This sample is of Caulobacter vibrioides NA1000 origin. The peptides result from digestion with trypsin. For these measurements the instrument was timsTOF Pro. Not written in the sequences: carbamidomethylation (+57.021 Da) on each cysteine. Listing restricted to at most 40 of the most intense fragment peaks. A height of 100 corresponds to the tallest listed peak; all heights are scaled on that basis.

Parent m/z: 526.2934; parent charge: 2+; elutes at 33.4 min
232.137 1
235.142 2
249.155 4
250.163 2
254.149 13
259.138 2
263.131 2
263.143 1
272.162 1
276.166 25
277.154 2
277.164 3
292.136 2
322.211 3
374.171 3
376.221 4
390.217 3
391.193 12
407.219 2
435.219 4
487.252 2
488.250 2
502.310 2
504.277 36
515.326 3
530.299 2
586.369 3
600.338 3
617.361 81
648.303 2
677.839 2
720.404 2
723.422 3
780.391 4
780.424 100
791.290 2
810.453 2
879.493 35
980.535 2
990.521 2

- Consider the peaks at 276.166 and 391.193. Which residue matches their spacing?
  The difference is 115.027, which corresponds to aspartate (D), residue mass 115.027.

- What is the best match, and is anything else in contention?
  ATVYILDTR (0.99)

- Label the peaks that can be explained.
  {"y2": 276.166, "y3": 391.193, "y4": 504.277, "y5": 617.361, "y6": 780.424, "y7": 879.493, "y8": 980.535, "b3": 272.162, "b4": 435.219, "y2-17": 259.138, "y3-17": 374.171, "y4-17": 487.252, "y5-17": 600.338, "b3-18": 254.149, "b5-18": 530.299, "internal YI": 277.154, "internal VYI": 376.221}